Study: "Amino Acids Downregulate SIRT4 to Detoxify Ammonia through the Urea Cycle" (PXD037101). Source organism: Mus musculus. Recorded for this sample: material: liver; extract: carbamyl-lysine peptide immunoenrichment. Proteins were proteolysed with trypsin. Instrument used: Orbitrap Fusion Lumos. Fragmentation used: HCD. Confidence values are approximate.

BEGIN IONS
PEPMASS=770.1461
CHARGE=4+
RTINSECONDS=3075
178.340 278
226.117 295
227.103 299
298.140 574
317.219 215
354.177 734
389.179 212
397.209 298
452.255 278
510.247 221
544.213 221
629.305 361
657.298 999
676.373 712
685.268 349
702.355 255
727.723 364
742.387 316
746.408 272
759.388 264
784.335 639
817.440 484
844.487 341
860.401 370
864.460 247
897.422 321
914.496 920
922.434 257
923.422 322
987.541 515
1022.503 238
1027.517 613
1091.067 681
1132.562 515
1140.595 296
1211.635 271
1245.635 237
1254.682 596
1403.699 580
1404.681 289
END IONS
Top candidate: EEEPEAVLPGAQPTLISAISK[+57.0215]TFC[+57.0215]PAHK
Confidence in the match: low
Peaks accounted for:
| m/z | ion |
|---|---|
| 226.12 | internal-QP |
| 227.10 | internal-EP |
| 298.14 | y5-NH3²⁺ |
| 354.18 | internal-PGAQ |
| 397.21 | internal-PEAV |
| 452.26 | y4 |
| 676.37 | y18³⁺ |
| 685.27 | b6 |
| 702.36 | y12²⁺ |
| 727.72 | y20³⁺ |
| 784.34 | b7 |
| 860.40 | y7 |
| 897.42 | b8 |
| 914.50 | y16²⁺ |
| 1027.52 | y8-H2O |
| 1091.07 | y20²⁺ |
| 1132.56 | y9 |
| 1245.64 | y10 |
| 1403.70 | y12 |